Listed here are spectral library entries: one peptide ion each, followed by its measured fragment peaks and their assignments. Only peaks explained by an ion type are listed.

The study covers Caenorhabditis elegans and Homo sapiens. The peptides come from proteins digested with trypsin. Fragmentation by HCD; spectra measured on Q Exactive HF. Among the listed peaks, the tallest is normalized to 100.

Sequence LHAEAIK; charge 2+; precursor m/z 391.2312
84.045/3.5 [imm E-H2O]
84.081/38.3 [imm K-NH3]
86.096/100.0 [imm L/I]
110.071/44.8 [imm H]
129.102/41.3 [y1-H2O]
130.086/42.7 [y1-NH3]
147.113/52.8 [y1]
201.086/8.5 [AE internal]
209.103/11.0 [HA internal]
223.155/14.7 [a2]
251.150/38.6 [b2]
260.197/7.5 [y2]
272.124/23.1 [AEA internal]
320.136/2.6 [HAE-H2O internal]
322.186/6.0 [b3]
331.233/7.0 [y3]
334.690/5.8 [y6^2]
338.147/3.3 [HAE internal]
409.183/16.0 [HAEA internal]
451.231/4.4 [b4]
460.277/3.1 [y4]
494.272/5.2 [a5]
522.267/12.3 [b5]
531.313/15.2 [y5]
Reliability: very strong

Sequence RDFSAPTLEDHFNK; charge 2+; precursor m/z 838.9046
120.081/15.0 [imm F]
129.102/34.6 [y1-H2O]
147.112/16.0 [y1]
244.128/10.4 [y2-NH3]
261.156/39.4 [y2]
272.134/10.5 [b2]
285.134/15.8 [HF internal]
400.160/8.4 [DHF internal]
408.223/19.8 [y3]
545.283/32.4 [y4]
549.274/7.0 [a5]
577.275/28.3 [b5]
621.300/9.7 [y11-NH3^2]
621.799/10.3 [y11-NH3^2 M+1]
635.293/25.0 [b11^2]
660.302/8.9 [y5]
694.832/10.0 [y12-NH3^2]
708.835/6.1 [b12^2]
765.846/8.9 [b13^2]
766.349/15.1 [b13^2 M+1]
775.367/14.7 [b7]
829.908/10.7 [parent-H2O^2]
830.394/18.4 [parent-NH3^2]
888.450/15.1 [b8]
1017.498/19.2 [b9]
1100.549/9.6 [y9]
1115.504/8.4 [b10-NH3]
1132.525/100.0 [b10]
1269.578/14.8 [b11]
1416.635/9.6 [b12]
Reliability: very strong